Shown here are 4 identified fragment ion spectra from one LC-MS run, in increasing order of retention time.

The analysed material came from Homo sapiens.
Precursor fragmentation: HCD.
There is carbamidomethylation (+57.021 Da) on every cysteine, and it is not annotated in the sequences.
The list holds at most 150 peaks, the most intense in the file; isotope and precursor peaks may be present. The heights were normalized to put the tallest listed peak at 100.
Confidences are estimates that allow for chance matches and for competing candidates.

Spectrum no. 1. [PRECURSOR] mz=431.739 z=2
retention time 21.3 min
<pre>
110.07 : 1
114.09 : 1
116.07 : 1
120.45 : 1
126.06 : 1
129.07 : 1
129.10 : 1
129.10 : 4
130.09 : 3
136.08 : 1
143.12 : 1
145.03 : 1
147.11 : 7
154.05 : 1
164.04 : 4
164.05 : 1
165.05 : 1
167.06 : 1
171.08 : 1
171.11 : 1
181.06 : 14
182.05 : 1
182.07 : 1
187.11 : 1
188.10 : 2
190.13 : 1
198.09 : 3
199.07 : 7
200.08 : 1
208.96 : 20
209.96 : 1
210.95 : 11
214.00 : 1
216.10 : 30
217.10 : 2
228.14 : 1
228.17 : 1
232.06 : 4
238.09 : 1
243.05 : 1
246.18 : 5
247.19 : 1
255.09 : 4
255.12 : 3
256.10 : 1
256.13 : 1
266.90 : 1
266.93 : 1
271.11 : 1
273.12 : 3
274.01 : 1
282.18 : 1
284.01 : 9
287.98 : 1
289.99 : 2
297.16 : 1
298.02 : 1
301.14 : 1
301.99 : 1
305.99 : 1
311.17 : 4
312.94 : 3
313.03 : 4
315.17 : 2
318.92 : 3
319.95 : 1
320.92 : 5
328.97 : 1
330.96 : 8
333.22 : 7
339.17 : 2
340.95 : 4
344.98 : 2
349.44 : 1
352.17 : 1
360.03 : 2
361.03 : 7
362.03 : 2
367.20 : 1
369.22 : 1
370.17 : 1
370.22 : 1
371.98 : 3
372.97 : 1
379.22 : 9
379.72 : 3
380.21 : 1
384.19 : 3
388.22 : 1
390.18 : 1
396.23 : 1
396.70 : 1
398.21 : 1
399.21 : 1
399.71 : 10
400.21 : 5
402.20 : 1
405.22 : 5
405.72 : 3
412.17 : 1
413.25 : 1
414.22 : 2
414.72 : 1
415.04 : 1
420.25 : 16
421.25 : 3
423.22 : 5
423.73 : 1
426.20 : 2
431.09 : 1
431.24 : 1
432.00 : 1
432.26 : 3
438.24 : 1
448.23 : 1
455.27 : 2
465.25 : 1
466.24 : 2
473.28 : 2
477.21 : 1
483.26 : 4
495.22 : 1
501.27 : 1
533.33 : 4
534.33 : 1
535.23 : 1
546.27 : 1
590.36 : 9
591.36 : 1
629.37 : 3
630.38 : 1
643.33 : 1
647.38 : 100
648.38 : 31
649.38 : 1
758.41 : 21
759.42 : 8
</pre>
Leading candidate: SQGGISSVK (confidence 99%)
Formula: C35H63N11O14
Share of listed intensity explained: 60%
Bond coverage: 8 of 8
Organism: Homo sapiens
Precursor neutral mass: 861.463 Da
Peak assignments:
- y7+, 647.38
- y7+ 13C, 648.38
- b2+, 216.10
- y8-NH3+, 758.41
- y4+, 420.25
- y8-H2O++, 379.22
- y6+, 590.36
- y8-NH3+ 13C, 759.42
- y1+, 147.11
- b2-NH3+, 199.07
- y3+, 333.22
- y2+, 246.18
- p-NH3++, 423.22
- y1-H2O+, 129.10
- y5+, 533.33
- y1-NH3+, 130.09
- y4+ 13C, 421.25
- y8-H2O++ 13C, 379.72
- y7-H2O+, 629.37
- b3+, 273.12
- b2-H2O+, 198.09
- a2+, 188.10
- b2+ 13C, 217.10
- b5-NH3+, 426.20
- internal GGIS, 315.17
- b3-NH3+, 256.10
- y5+ 13C, 534.33
- y7+ 13C2, 649.38
- internal GI-CO, 143.12
- y6+ 13C, 591.36
- b2-NH3+ 13C, 200.08
- internal GGI, 228.14
- y8++, 388.22
- p-NH3++ 13C, 423.73
- y2-H2O+, 228.17
- internal GI, 171.11
- y2+ 13C, 247.19

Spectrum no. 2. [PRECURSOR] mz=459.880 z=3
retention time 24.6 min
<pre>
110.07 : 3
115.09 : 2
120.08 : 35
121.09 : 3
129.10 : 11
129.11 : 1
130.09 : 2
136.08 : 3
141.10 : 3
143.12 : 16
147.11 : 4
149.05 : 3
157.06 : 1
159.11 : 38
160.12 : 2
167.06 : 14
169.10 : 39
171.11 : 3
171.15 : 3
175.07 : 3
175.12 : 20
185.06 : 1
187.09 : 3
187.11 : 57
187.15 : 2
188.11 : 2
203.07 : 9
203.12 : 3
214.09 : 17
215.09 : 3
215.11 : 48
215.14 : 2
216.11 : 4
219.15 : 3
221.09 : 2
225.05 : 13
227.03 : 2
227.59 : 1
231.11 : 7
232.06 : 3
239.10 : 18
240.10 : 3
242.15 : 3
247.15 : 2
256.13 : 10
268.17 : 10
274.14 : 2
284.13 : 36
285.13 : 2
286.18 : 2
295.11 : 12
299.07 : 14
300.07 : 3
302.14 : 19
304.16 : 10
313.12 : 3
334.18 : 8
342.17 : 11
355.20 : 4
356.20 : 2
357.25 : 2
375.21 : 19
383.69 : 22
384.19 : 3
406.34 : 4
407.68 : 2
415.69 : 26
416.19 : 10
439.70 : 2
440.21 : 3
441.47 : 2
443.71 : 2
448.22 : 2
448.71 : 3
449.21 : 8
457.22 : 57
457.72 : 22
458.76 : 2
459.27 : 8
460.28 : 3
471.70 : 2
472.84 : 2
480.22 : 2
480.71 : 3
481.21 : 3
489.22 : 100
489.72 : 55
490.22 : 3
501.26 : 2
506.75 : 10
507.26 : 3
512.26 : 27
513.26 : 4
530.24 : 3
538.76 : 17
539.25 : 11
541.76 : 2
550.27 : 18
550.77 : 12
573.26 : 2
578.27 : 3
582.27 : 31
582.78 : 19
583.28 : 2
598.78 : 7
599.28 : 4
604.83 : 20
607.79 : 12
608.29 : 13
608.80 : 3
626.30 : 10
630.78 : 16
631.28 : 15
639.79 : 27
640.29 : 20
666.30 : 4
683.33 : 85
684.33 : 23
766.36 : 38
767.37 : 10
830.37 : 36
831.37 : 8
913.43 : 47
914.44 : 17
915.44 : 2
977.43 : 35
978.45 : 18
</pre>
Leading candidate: VDSVFM[+15.9949]GNHAER (confidence 99%)
Formula: C57H88N18O20S
Share of listed intensity explained: 75%
Bond coverage: 11 of 11
Organism: Homo sapiens
Precursor neutral mass: 1376.618 Da
Peak assignments:
- y8++, 489.22
- y6+, 683.33
- a2+, 187.11
- y8-CH4SO++, 457.22
- y8++ 13C, 489.72
- b2+, 215.11
- y8-CH4SO+, 913.43
- y7-CH4SO+, 766.36
- b3-H2O+, 284.13
- y7+, 830.37
- imm F, 120.08
- y8+, 977.43
- y10++, 582.27
- y4+, 512.26
- y11++, 639.79
- y7++, 415.69
- y6+ 13C, 684.33
- y7-CH4SO++, 383.69
- y8-CH4SO++ 13C, 457.72
- y1+, 175.12
- y11++ 13C, 640.29
- y3+, 375.21
- b3+, 302.14
- y10++ 13C, 582.78
- y10-CH4SO++, 550.27
- y8-CH4SO+ 13C, 914.44
- y9++, 538.76
- y11-H2O++, 630.78
- y11-H2O++ 13C, 631.28
- y5-H2O+, 608.29
- y10-CH4SO++ 13C, 550.77
- y11-CH4SO++, 607.79
- y6++, 342.17
- y9-CH4SO++, 506.75
- y2+, 304.16
- y7++ 13C, 416.19
- y5+, 626.30
- y7-CH4SO+ 13C, 767.37
- internal DS, 203.07
- internal DSVF, 449.21
- y7+ 13C, 831.37
- internal SVF, 334.18
- b2+ 13C, 216.11
- y4+ 13C, 513.26
- y6-NH3+, 666.30
- y9-NH3++, 530.24
- internal VF-CO, 219.15
- imm F 13C, 121.09
- y8-NH3++, 480.71
- y7-CH4SO++ 13C, 384.19
- internal SVFM[+15.9949], 481.21
- imm H, 110.07
- y9-CH4SO++ 13C, 507.26
- internal DS-CO, 175.07
- y8-CH4SO+ 13C2, 915.44
- y10++ 13C2, 583.28
- y10-H2O++, 573.26
- a3+, 274.14
- y8-H2O++, 480.22
- a2+ 13C, 188.11
- b3-H2O+ 13C, 285.13
- internal VF, 247.15
- internal DS-H2O, 185.06

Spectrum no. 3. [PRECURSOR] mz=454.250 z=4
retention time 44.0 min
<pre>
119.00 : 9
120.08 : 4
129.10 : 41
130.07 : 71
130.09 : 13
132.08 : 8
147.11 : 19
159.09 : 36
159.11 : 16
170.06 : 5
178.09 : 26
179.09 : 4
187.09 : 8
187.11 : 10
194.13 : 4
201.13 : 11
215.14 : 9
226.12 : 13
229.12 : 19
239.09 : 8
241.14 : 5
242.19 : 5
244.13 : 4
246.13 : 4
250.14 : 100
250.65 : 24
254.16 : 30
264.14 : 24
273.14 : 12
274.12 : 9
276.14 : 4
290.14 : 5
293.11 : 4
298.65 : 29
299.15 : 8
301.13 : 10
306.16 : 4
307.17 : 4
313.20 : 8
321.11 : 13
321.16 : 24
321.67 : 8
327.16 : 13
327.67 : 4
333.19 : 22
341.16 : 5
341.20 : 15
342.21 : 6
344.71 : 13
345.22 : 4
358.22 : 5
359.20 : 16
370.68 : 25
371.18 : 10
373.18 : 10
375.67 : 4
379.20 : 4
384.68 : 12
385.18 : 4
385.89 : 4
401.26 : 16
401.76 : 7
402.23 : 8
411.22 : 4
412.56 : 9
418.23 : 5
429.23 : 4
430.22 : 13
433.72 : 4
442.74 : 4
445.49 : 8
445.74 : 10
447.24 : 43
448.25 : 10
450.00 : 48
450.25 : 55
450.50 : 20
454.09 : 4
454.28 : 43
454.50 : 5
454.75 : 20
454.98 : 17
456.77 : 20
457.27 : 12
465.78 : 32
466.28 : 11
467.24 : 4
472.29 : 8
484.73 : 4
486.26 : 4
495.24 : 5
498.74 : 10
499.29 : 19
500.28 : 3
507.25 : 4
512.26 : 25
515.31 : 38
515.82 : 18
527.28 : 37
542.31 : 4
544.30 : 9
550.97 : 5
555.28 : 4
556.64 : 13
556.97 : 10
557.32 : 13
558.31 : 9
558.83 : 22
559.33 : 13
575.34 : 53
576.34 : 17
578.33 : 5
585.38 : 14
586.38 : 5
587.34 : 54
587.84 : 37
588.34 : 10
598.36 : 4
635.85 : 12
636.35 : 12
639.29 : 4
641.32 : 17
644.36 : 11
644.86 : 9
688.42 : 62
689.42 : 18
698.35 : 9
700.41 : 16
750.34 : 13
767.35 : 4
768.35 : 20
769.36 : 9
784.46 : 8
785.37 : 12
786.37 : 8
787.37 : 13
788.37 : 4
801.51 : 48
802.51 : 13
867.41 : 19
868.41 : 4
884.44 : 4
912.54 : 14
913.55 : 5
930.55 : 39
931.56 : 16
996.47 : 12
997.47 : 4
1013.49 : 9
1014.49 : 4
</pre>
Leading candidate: PRSWNGSVEILKNWK (confidence 99%)
Formula: C83H128N24O22
Share of listed intensity explained: 64%
Bond coverage: 13 of 14
Organism: Homo sapiens
Precursor neutral mass: 1812.971 Da
Peak assignments:
- y5+, 688.42
- p-NH3++++ 13C, 450.25
- y10++, 587.34
- y4+, 575.34
- y6+, 801.51
- p-NH3++++, 450.00
- y3+, 447.24
- y1-H2O+, 129.10
- y7+, 930.55
- y8++, 515.31
- y10++ 13C, 587.84
- b4+, 527.28
- imm W, 159.09
- y7++, 465.78
- b2+, 254.16
- b5++, 321.16
- b4++, 264.14
- y2+, 333.19
- y9++, 558.83
- b7-NH3+, 768.35
- p-NH3++++ 13C2, 450.50
- y7-H2O++, 456.77
- y1+, 147.11
- b8-NH3+, 867.41
- internal VE, 229.12
- y5+ 13C, 689.42
- y8++ 13C, 515.82
- b5+, 641.32
- y4+ 13C, 576.34
- y6++, 401.26
- y7+ 13C, 931.56
- internal SV-CO, 159.11
- b3+, 341.20
- y7-H2O+, 912.54
- y1-NH3+, 130.09
- y3-NH3+, 430.22
- y6+ 13C, 802.51
- y9++ 13C, 559.33
- internal GSV-H2O, 226.12
- y5++, 344.71
- b7-NH3++, 384.68
- y11-NH3++ 13C, 636.35
- b7+, 785.37
- b9-NH3+, 996.47
- y11-NH3++, 635.85
- y7-H2O++ 13C, 457.27
- internal WN-CO, 273.14
- y7++ 13C, 466.28
- internal VE-CO, 201.13
- y11++, 644.36
- b9-NH3++, 498.74
- internal SV, 187.11
- y10++ 13C2, 588.34
- internal GSVE, 373.18
- internal WN, 301.13
- y3+ 13C, 448.25
- b7-NH3+ 13C, 769.36
- b6+, 698.35
- y4-NH3+, 558.31
- internal SW, 274.12
- y11++ 13C, 644.86
- b9+, 1013.49
- b7+ 13C, 786.37
- b5++ 13C, 321.67
- a3+, 313.20
- y6++ 13C, 401.76
- internal VEI, 342.21
- internal LK, 242.19
- y10-H2O++, 578.33
- b6-NH3++, 341.16
- y7-H2O+ 13C, 913.55
- y3-H2O+, 429.23
- internal LKNW, 542.31
- b7-NH3++ 13C, 385.18
- b9+ 13C, 1014.49
- b8-H2O++, 433.72
- internal SW-CO, 246.13
- b8+, 884.44
- b9-NH3+ 13C, 997.47
- b10-NH3++, 555.28
- y5++ 13C, 345.22
- internal GSV, 244.13
- b9++, 507.25

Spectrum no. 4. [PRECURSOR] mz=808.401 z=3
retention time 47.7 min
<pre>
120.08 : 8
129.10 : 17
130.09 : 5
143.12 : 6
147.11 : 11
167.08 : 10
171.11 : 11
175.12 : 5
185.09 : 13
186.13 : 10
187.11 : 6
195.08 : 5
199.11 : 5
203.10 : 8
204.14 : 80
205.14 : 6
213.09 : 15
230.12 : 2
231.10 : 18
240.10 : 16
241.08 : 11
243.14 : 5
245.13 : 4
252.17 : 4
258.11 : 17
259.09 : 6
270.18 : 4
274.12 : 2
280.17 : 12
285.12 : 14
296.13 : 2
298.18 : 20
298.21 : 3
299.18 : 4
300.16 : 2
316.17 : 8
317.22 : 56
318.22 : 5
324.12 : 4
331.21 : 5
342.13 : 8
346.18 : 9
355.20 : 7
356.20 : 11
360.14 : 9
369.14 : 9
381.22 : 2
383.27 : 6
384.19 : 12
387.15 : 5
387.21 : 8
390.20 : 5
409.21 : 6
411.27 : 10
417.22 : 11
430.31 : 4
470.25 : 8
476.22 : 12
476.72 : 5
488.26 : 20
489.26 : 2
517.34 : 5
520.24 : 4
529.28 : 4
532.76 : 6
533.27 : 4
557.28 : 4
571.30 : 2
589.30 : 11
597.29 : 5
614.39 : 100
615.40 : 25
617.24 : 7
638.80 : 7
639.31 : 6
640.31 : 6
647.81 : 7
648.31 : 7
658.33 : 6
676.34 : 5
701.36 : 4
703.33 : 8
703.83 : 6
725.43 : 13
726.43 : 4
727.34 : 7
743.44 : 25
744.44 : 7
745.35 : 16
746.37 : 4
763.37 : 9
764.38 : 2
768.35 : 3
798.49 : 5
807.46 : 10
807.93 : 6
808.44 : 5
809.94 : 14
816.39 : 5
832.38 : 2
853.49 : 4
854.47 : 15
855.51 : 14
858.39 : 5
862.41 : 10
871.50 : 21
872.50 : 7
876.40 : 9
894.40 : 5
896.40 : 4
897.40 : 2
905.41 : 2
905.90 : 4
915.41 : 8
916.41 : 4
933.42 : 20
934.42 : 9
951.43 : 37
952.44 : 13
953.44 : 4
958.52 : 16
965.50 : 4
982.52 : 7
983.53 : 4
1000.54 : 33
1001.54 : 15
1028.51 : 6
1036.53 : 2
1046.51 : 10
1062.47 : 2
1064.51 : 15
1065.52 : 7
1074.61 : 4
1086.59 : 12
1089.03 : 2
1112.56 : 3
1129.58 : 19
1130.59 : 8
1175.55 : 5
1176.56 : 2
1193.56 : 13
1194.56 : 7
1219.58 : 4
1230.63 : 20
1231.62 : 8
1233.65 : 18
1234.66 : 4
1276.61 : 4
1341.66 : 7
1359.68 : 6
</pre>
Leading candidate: TPFAATSSMGLETEEQEPSIIGK (confidence 95%); PTFAATSSMGLETEEQEPSIIGK (confidence 5%)
Formula: C104H167N25O39S
Share of listed intensity explained: 73%
Bond coverage: 21 of 22
Organism: Homo sapiens
Precursor neutral mass: 2422.181 Da
Peak assignments, assuming the first:
- y6+, 614.39
- y2+, 204.14
- y3+, 317.22
- b10+, 951.43
- y9+, 1000.54
- y6+ 13C, 615.40
- y7+, 743.44
- y8+, 871.50
- b5+, 488.26
- b10-H2O+, 933.42
- y11+, 1230.63
- internal PSI, 298.18
- y10+, 1129.58
- internal ET, 231.10
- y1-H2O+, 129.10
- internal EQ, 258.11
- b8-H2O+, 745.35
- internal EQ-H2O, 240.10
- internal ET-H2O, 213.09
- b11+, 1064.51
- y9+ 13C, 1001.54
- y8-NH3+, 854.47
- b12+, 1193.56
- internal PS, 185.09
- b10+ 13C, 952.44
- y7-H2O+, 725.43
- internal PSI-H2O, 280.17
- internal EE-H2O, 241.08
- a2+, 171.11
- b6+, 589.30
- b4+, 417.22
- y1+, 147.11
- b11-H2O+, 1046.51
- y2-H2O+, 186.13
- internal PSII, 411.27
- internal PS-H2O, 167.08
- b9-H2O+, 876.40
- b8+, 763.37
- internal ETE, 360.14
- b3+, 346.18
- internal EEQ-H2O, 369.14
- b10-H2O+ 13C, 934.42
- internal ET-CO, 203.10
- imm F, 120.08
- internal PFA, 316.17
- b5-H2O+, 470.25
- y11+ 13C, 1231.62
- internal ETE-H2O, 342.13
- internal PFAA, 387.21
- y10+ 13C, 1130.59
- y8+ 13C, 872.50
- y9-H2O+, 982.52
- y12-H2O+, 1341.66
- b12+ 13C, 1194.56
- y7+ 13C, 744.44
- internal EE, 259.09
- y12+, 1359.68
- b7-H2O+, 658.33
- y2-NH3+, 187.11
- y2+ 13C, 205.14
- y5+, 517.34
- b2+, 199.11
- b12-H2O+, 1175.55
- b9+, 894.40
- y1-NH3+, 130.09
- y3+ 13C, 318.22
- b7+, 676.34
- internal EEQ, 387.15
- internal LE, 243.14
- y7-H2O+ 13C, 726.43
- y4+, 430.31
- y9-H2O+ 13C, 983.53
- b10+ 13C2, 953.44
- internal PF, 245.13
- y8-H2O+, 853.49
- b13-H2O+, 1276.61
- internal PSI 13C, 299.18
- y10-NH3+, 1112.56
- b6-H2O+, 571.30
- internal EQ-CO, 230.12
- b5+ 13C, 489.26
- b8+ 13C, 764.38
- a11+, 1036.53
- b12-H2O+ 13C, 1176.56
- internal GLE, 300.16